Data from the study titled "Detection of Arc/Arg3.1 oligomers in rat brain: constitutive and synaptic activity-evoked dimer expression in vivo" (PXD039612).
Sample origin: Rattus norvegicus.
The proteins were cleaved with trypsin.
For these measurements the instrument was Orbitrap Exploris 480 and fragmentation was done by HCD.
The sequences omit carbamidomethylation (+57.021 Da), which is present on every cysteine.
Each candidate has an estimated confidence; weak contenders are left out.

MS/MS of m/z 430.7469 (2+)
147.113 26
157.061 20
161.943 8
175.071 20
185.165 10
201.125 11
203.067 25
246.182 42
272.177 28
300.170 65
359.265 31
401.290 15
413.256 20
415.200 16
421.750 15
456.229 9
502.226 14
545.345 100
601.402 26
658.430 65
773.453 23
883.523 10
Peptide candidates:
* SDIWLVK, probability 99%
Modified residues: none; Calculated monoisotopic mass: 859.4804 Da; Explained intensity: 79%; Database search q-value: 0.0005; Protein: Spermatogenesis-associated protein 2 (Spata2, Q66HP6); Neutral mass: 859.479 Da; Order taken from the database: none
Marked peaks: y4 545.35; y5 658.43; internal IW 300.17; y2 246.18; y3 359.27; internal IW-CO 272.18; y1 147.11; b2 203.07; y6 773.45; internal IWL 413.26; a2 175.07; internal DIW 415.20; b4 502.23